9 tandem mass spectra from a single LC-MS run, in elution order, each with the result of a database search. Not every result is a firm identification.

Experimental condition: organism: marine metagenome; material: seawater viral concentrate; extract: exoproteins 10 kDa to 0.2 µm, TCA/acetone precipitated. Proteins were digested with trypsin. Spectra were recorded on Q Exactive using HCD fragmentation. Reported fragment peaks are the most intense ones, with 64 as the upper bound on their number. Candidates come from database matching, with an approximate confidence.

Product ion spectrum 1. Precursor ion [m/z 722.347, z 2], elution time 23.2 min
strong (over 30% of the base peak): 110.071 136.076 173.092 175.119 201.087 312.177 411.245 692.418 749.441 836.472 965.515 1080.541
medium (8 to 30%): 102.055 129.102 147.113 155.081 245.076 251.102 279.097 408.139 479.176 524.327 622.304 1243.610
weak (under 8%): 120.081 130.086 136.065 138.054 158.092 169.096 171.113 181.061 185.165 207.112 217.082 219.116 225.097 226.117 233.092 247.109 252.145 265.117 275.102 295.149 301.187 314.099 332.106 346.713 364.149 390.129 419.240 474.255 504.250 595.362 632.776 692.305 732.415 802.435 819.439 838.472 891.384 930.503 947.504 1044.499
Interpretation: AEYDESGPAIVHR
Posterior probability: 99%
Could also be: none close
Calculated monoisotopic mass: 1442.6790 Da | Backbone bonds with an ion: 11 of 12 | Stretches of unproven order: A1-E2
Peak annotations: 102.06 imm(E); 110.07 imm(H); 136.08 imm(Y); 155.08 internal GP; 158.09 y1-NH3; 169.10 internal PA; 173.09 a2; 175.12 y1; 201.09 b2; 217.08 internal ES; 226.12 internal GPA; 245.08 internal DE; 251.10 internal YD-CO; 279.10 internal YD; 295.15 y2-NH3; 312.18 y2; 314.10 internal DES-H2O; 332.11 internal DES; 346.71 y6++; 364.15 b3; 390.13 internal EYD-H2O; 408.14 internal EYD; 411.25 y3; 474.26 y9-H2O++; 479.18 b4; 524.33 y4; 595.36 y5; 622.30 y11++; 692.42 y6; 732.42 y7-NH3; 749.44 y7; 819.44 y8-NH3; 836.47 y8; 947.50 y9-H2O; 965.52 y9; 1080.54 y10; 1243.61 y11

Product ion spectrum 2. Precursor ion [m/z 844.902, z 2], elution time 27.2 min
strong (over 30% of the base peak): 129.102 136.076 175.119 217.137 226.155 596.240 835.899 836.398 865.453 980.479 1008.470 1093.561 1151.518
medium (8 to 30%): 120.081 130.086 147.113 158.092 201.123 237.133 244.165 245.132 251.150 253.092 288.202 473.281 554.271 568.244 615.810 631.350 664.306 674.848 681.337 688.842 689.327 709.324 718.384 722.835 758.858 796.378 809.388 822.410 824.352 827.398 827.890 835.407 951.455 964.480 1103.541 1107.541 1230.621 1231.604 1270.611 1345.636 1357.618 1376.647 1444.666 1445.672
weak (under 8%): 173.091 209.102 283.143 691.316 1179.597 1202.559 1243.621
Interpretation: MISSYVGENKEFER
Posterior probability: 99%
Could also be: none close
Calculated monoisotopic mass: 1687.7876 Da | Backbone bonds with an ion: 8 of 13 | Stretches of unproven order: M1-I2, N9-E13
Peak annotations: 120.08 imm(F); 136.08 imm(Y); 158.09 y1-NH3; 175.12 y1; 217.14 a2; 245.13 b2; 554.27 y9++; 681.34 b6; 722.84 y12++; 822.41 y6; 835.90 precursor-H2O++; 836.40 precursor-NH3++; 951.46 y7; 1008.47 y8; 1107.54 y9; 1270.61 y10; 1357.62 y11; 1444.67 y12; 1445.67 y12 13C

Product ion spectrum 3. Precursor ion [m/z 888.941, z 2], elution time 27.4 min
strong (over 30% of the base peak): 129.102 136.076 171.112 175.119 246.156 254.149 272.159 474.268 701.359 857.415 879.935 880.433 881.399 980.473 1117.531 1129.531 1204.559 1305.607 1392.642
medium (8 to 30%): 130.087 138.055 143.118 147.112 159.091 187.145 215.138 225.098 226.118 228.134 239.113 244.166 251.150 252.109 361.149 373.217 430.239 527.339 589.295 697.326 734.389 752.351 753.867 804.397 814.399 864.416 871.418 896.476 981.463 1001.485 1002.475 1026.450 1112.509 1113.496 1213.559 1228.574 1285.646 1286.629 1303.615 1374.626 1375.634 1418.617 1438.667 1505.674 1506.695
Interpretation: GITISTSHVEYDTPTR
Posterior probability: 99%
Could also be: none close
Calculated monoisotopic mass: 1775.8690 Da | Backbone bonds with an ion: 13 of 15 | Stretches of unproven order: G1-I2, P14-T15
Peak annotations: 136.08 imm(Y); 143.12 a2; 171.11 b2; 175.12 y1; 187.15 internal IT-CO; 215.14 internal IT; 225.10 internal SH; 244.17 a3; 254.15 b3-H2O; 272.16 b3; 373.22 y3; 474.27 y4; 589.30 y5; 752.35 y6; 879.94 precursor-H2O++; 880.43 precursor-NH3++; 881.40 y7; 896.48 b9; 980.47 y8; 1117.53 y9; 1204.56 y10; 1303.62 b12; 1305.61 y11; 1374.63 y12-H2O; 1375.63 y12-H2O 13C; 1392.64 y12

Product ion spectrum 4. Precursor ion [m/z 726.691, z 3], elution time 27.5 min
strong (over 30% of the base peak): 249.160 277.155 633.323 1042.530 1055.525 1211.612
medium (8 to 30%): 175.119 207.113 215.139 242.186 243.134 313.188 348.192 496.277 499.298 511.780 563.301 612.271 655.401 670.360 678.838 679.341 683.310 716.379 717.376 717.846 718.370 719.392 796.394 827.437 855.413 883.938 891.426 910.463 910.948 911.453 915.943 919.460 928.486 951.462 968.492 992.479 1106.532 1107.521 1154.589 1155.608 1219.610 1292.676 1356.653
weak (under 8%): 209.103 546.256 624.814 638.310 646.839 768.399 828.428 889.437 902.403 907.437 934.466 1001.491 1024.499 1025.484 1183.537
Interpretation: IYASTTNAHINTGDGVGM(ox)ALR
Posterior probability: 99%
Could also be: none close
Calculated monoisotopic mass: 2177.0535 Da | Backbone bonds with an ion: 10 of 20 | Stretches of unproven order: I1-Y2, S4-A8, G13-D14, G15-V16, G17-L20
Peak annotations: 175.12 y1; 249.16 a2; 277.16 b2; 348.19 b3; 499.30 y5-CH4SO; 563.30 y5; 646.84 y13-CH4SO++; 678.84 y13++; 679.34 y13++ 13C; 719.39 y7; 827.44 y9-CH4SO; 883.94 y18-CH4SO++; 891.43 y9; 907.44 y18-NH3++; 915.94 y18++; 919.46 y19-CH4SO++; 928.49 y10-CH4SO; 951.46 y19++; 992.48 y10; 1042.53 y11-CH4SO; 1055.53 b10-NH3; 1106.53 y11; 1155.61 y12-CH4SO; 1219.61 y12; 1292.68 y13-CH4SO

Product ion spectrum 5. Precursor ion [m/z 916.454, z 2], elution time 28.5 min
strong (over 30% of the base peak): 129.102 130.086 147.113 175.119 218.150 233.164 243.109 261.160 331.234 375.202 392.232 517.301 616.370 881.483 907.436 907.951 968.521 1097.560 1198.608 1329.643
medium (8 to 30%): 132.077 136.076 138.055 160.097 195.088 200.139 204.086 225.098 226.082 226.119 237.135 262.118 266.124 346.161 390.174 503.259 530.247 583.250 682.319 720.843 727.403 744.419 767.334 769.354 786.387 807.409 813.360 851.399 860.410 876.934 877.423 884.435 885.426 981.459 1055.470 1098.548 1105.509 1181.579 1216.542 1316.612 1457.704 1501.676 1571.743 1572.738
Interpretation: IFNQMTESHQVGELAK
Posterior probability: 99%
Could also be: none close
Calculated monoisotopic mass: 1830.8934 Da | Backbone bonds with an ion: 13 of 15 | Stretches of unproven order: I1-F2, G12-E13
Peak annotations: 129.10 y1-H2O; 130.09 y1-NH3; 147.11 y1; 200.14 y2-H2O; 218.15 y2; 225.10 internal SH; 233.16 a2; 243.11 internal NQ; 261.16 b2; 262.12 internal FN; 266.12 internal HQ; 331.23 y3; 375.20 b3; 503.26 b4; 517.30 y5; 616.37 y6; 720.84 y13-NH3++; 727.40 y7-NH3; 744.42 y7; 851.40 y15-NH3++; 881.48 y8; 968.52 y9; 1097.56 y10; 1181.58 y11-NH3; 1198.61 y11; 1216.54 b10; 1329.64 y12; 1457.70 y13; 1501.68 b13; 1571.74 y14; 1572.74 y14 13C

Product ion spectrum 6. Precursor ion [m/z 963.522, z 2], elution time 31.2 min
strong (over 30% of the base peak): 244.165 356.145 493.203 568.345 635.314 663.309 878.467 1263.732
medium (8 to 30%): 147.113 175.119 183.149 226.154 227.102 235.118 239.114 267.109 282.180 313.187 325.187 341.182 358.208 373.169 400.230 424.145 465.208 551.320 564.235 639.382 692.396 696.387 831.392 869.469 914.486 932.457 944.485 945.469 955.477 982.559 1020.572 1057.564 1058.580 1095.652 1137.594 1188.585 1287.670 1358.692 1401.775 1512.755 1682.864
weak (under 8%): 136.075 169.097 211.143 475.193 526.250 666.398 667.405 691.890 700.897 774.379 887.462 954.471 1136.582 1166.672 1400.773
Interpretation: VAPEEHPALLTEAPLNPK
Posterior probability: 99%
Could also be: none close
Calculated monoisotopic mass: 1925.0258 Da | Backbone bonds with an ion: 12 of 17 | Stretches of unproven order: V1-A2, P3-E5, T11-E12, P14-L15
Peak annotations: 147.11 y1; 169.10 internal AP; 183.15 internal PL-CO; 211.14 internal PL; 226.15 y2-H2O; 227.10 internal PE; 235.12 internal HP; 239.11 internal EH-CO; 244.17 y2; 267.11 internal EH; 282.18 internal PAL; 325.19 internal PLN; 341.18 y3-NH3; 356.15 internal PEE; 358.21 y3; 493.20 internal PEEH; 526.25 b5; 551.32 y5-NH3; 568.35 y5; 635.31 a6; 639.38 y6; 663.31 b6; 691.89 y13-H2O++; 692.40 y13-H2O++ 13C; 700.90 y13++; 831.39 b8; 869.47 y8; 878.47 y16++; 944.49 b9; 982.56 y9; 1057.56 b10; 1095.65 y10; 1166.67 y11; 1263.73 y12; 1287.67 b12; 1358.69 b13; 1400.77 y13; 1401.78 y13 13C; 1682.86 b16

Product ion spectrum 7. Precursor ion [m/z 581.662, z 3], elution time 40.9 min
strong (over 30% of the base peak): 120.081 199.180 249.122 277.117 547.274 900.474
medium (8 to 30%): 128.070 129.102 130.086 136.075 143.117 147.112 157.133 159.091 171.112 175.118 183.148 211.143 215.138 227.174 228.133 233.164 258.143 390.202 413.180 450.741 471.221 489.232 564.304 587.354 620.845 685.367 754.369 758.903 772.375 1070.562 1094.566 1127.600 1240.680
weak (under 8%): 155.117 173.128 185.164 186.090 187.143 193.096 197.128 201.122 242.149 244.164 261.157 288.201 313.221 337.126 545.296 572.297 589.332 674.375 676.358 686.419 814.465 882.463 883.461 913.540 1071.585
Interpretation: LIFELGGLPERELEK
Posterior probability: 99%
Could also be: none close
Calculated monoisotopic mass: 1741.9614 Da | Backbone bonds with an ion: 7 of 14 | Stretches of unproven order: G6-L8, P9-E10, R11-E14
Peak annotations: 120.08 imm(F); 129.10 y1-H2O; 130.09 y1-NH3; 143.12 internal LG-CO; 147.11 y1; 171.11 internal LG; 183.15 internal LP-CO; 199.18 a2; 211.14 internal LP; 227.17 b2; 228.13 internal LGG; 233.16 internal IF-CO; 249.12 internal FE-CO; 258.14 y2-H2O; 261.16 internal IF; 277.12 internal FE; 390.20 internal IFE; 450.74 y7++; 564.30 y10++; 620.85 y11++; 674.38 y5; 676.36 y12-H2O++; 685.37 y12++; 754.37 internal PERELE; 758.90 y13++; 882.46 y7-H2O; 883.46 y7-H2O 13C; 900.47 y7; 1127.60 y10; 1240.68 y11

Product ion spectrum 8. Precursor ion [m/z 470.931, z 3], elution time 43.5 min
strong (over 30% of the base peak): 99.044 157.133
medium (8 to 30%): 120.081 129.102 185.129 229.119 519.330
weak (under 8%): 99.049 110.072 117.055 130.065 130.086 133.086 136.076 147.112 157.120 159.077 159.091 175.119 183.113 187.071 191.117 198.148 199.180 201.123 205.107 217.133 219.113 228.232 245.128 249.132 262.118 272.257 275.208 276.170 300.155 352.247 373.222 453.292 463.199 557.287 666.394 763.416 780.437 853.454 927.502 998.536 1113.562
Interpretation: ALLDAFNFPFKK
Posterior probability: 99%
Could also be: none close
Calculated monoisotopic mass: 1409.7707 Da | Backbone bonds with an ion: 9 of 11 | Stretches of unproven order: A1-L2, P9-F10
Peak annotations: 120.08 imm(F); 129.10 y1-H2O; 130.09 y1-NH3; 147.11 y1; 157.13 a2; 185.13 b2; 275.21 y2; 300.16 internal LDA; 373.22 internal PFK; 519.33 y4; 557.29 y9++; 666.39 y5; 763.42 y6-NH3; 780.44 y6; 927.50 y7; 998.54 y8; 1113.56 y9

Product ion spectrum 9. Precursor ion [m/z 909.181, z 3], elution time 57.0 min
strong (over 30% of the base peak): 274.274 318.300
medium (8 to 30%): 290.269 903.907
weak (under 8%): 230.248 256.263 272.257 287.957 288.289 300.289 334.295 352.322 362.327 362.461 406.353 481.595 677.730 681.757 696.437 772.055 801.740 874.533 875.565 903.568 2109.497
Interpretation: no peptide assigned